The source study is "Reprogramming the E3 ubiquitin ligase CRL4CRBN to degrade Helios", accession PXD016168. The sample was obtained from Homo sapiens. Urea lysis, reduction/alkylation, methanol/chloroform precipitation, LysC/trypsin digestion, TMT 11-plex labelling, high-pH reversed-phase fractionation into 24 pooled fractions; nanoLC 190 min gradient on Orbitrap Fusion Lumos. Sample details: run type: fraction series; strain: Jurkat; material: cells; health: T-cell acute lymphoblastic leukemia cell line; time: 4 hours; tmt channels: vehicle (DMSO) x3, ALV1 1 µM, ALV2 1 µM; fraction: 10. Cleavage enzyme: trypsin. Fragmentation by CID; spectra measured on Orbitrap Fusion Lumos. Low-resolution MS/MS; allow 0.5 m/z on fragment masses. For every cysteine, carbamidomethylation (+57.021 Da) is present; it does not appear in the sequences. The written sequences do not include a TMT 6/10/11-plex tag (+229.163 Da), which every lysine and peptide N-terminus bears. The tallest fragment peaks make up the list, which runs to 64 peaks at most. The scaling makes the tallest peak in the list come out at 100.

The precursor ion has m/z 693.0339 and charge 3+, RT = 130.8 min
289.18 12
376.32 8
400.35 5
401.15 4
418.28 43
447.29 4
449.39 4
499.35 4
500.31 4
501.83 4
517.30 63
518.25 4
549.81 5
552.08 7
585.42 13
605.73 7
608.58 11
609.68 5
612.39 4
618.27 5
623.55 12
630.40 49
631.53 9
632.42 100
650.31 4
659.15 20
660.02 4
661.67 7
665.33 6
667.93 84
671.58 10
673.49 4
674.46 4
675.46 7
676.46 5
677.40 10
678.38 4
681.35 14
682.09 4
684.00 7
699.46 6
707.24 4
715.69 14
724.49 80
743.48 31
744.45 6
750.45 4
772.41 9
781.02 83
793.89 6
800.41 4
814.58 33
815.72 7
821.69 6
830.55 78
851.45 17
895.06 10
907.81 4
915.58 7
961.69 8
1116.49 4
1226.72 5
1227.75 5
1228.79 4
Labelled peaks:
* 289.18 = y_2+
* 418.28 = y_3+
* 517.30 = y_4+
* 630.40 = y_5+
* 743.48 = y_6+
* 814.58 = y_7+
* 961.69 = y_8+
* 585.42 = b_3+
* 699.46 = b_4+
* 800.41 = b_5+
* 915.58 = b_6+
* 632.42 = b_9++
* 667.93 = b_10++
* 724.49 = b_11++
* 781.02 = b_12++
* 830.55 = b_13++
* 895.06 = b_14++
* 499.35 = y_4-H2O+
* 500.31 = y_4-NH3+
* 612.39 = y_5-H2O+
* 549.81 = b_8-H2O++
* 623.55 = b_9-H2O++
* 659.15 = b_10-H2O++
* 715.69 = b_11-H2O++
* 518.25 = y_4+ 13C
* 631.53 = y_5+ 13C
* 744.45 = y_6+ 13C
* 815.72 = y_7+ 13C
Candidate sequences:
* NLQNTDSNFALLVENR, probability 0.99
Explained intensity: 78%
Backbone bonds with an ion: 11 of 15
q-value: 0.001
From protein: Proteasome assembly chaperone 4 (PSMG4, Q5JS54)
Taxon: Homo sapiens
Cleavage: one end was not made by the enzyme
Order not shown by the fragments: N1-Q3, S7-N8, N15-R16